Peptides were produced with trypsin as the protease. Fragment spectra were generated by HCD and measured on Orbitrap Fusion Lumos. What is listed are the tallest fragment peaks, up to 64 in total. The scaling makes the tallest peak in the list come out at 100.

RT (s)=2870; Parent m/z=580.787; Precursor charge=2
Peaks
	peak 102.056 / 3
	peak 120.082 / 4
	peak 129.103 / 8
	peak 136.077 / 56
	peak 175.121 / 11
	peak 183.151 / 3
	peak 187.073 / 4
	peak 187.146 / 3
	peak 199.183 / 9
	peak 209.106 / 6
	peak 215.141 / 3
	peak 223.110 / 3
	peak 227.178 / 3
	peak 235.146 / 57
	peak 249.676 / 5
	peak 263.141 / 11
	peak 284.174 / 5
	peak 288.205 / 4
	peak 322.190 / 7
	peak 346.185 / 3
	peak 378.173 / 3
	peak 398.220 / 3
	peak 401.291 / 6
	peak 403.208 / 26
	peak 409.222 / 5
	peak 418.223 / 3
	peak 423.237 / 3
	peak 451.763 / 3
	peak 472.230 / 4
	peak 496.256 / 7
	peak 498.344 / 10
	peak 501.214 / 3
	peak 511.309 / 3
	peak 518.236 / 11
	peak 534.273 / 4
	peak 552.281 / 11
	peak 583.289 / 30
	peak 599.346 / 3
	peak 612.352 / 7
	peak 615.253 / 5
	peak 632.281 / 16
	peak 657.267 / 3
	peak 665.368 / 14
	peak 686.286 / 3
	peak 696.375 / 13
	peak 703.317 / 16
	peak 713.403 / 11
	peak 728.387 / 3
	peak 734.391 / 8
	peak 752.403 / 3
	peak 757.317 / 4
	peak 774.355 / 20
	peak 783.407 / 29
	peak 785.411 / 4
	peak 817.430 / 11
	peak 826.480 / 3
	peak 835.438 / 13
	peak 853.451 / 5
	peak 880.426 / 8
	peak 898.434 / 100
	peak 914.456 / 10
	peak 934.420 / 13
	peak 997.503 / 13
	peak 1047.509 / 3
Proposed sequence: YVDSLSSYAR
Reliability: 0.99
Mods: none; Monoisotopic mass: 1159.5510 Da; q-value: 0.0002
Interpreted peaks: immonium Y = 136.077; y1 = 175.121; a2 = 235.146; b2 = 263.141; b3 = 378.173; y3 = 409.222; y4 = 496.256; y5 = 583.289; y6 = 696.375; y7 = 783.407; y8-H2O = 880.426; y8 = 898.434; y9 = 997.503